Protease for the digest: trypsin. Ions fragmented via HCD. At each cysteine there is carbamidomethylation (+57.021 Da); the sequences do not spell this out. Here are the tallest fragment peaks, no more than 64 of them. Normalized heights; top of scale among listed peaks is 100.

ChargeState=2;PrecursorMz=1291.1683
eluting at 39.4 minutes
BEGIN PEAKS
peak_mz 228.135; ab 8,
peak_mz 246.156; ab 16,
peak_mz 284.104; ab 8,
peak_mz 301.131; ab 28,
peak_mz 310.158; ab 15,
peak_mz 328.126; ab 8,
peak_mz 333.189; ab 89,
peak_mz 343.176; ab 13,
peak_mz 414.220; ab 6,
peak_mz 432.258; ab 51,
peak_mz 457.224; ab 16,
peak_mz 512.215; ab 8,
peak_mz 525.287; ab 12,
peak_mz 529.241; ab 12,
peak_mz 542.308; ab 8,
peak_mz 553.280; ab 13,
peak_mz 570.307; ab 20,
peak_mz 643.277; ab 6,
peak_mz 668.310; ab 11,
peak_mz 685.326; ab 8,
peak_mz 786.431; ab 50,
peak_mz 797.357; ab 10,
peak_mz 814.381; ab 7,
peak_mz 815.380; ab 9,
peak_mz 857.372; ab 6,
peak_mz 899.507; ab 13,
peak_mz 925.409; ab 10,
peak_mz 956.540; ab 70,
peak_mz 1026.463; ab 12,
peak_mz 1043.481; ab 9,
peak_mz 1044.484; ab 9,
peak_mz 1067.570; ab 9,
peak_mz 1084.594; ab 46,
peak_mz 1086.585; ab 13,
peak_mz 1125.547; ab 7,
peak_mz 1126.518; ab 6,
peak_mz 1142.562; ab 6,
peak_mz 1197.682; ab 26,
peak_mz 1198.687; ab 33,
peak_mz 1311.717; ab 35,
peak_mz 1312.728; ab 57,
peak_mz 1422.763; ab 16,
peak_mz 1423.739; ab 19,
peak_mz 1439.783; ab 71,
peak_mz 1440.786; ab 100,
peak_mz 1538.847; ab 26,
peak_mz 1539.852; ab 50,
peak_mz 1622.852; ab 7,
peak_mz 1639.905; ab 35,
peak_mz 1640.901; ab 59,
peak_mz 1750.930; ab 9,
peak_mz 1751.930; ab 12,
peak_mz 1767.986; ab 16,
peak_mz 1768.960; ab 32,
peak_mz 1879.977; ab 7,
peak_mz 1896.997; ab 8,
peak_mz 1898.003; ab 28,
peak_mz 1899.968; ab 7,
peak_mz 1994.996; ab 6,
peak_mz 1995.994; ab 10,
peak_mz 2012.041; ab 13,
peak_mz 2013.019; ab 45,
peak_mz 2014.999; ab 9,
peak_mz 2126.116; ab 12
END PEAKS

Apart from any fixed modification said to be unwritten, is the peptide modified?
Yes. To report: biotinylation on K17.

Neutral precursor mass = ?
(m/z − 1.00728) × 2 = 2580.322 Da.

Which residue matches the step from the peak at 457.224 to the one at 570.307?
The interval measures 113.083 and matches leucine or isoleucine (L/I), residue mass 113.084.

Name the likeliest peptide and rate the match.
{"GVWNLDEQTVQNLQGLK(bio)VSAR": "90%"}

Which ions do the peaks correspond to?
1440.79: y11 isotope
333.19: y3
1439.78: y11
956.54: y7
1640.90: y13 isotope
432.26: y4
786.43: y5
1084.59: y8
1311.72: y10
1639.91: y13
1198.69: y9 isotope
301.13: int(WN)
1538.85: y12
1197.68: y9
570.31: b5
1767.99: y14
246.16: y2
1422.76: y11-NH3
457.22: b4
343.18: b3
553.28: b5-NH3
899.51: y6
2012.04: y16
529.24: int(WNLD)
1751.93: y14-NH3 isotope
1026.46: b9-NH3
525.29: int(GLK(bio))
668.31: b6-NH3
797.36: b7-NH3
1995.99: y16-NH3 isotope
925.41: b8-NH3
1750.93: y14-NH3
1044.48: b9 isotope
1067.57: y8-NH3
1043.48: b9
1897.00: y15
685.33: b6
228.14: int(NL)
542.31: a5
814.38: b7
1879.98: y15-NH3
1622.85: y13-NH3
1995.00: y16-NH3
1142.56: b10